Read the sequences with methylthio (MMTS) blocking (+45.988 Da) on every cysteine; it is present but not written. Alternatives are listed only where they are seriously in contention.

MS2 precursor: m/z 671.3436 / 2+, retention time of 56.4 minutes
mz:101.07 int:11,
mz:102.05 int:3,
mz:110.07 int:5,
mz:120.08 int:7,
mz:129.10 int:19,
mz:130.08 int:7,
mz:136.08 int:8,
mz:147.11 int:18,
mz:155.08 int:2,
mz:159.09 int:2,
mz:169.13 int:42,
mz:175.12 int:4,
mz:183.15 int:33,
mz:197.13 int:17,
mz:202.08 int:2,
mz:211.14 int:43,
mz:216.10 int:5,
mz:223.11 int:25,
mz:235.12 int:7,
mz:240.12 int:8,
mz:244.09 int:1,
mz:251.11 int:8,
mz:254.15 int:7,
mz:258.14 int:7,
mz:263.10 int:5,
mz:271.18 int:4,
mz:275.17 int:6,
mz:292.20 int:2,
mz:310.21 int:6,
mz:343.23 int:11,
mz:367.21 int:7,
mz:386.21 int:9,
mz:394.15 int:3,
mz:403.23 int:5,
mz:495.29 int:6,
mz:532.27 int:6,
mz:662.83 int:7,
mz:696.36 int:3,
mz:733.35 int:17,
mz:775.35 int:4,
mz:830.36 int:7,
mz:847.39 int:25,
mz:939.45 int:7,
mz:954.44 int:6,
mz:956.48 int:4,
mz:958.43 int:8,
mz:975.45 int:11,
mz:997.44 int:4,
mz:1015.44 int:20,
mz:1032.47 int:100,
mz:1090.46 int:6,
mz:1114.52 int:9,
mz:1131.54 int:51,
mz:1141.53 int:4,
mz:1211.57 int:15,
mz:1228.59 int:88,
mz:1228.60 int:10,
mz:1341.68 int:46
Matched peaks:
m/z 147.11: y1 +K
m/z 275.17: y2 +Q
m/z 403.23: y3 +Q
m/z 532.27: y4 +E
m/z 733.35: y6 +SN
m/z 847.39: y7 +N
m/z 975.45: y8 +Q
m/z 1032.47: y9 +G
m/z 1131.54: y10 +V
m/z 1228.59: y11 +P
m/z 211.14: b2 +LP
m/z 310.21: b3 +V
m/z 696.36: b7
m/z 939.45: b9 +NE
m/z 386.21: y3-NH3
m/z 830.36: y7-NH3
m/z 958.43: y8-NH3
m/z 1015.44: y9-NH3
m/z 1114.52: y10-NH3
m/z 1211.57: y11-NH3
m/z 292.20: b3-H2O
m/z 183.15: a2
m/z 662.83: precursor-NH3 2+
m/z 1341.68: precursor
m/z 169.13: int(PV-CO)
m/z 197.13: int(PV)
m/z 202.08: int(NS)
m/z 216.10: int(NE-CO)
m/z 244.09: int(NE)
m/z 254.15: int(PVG)
m/z 101.07: Imm-Q
Possible sequences:
- LPVGQNSNEQQK 99%
Mods: none
Calculated monoisotopic mass: 1340.6684 Da
Intensity explained: 77%
Cleavages seen: 11 of 11
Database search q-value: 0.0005
Source protein: Vitellogenin (EOD39_12989, A0A662YPP2)
Residues the ladder does not order: none

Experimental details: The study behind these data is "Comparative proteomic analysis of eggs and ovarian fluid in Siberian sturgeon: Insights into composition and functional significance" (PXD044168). Source species: Acipenser baerii. Protease for the digest: trypsin. The peptides were measured on Orbitrap Exploris 480.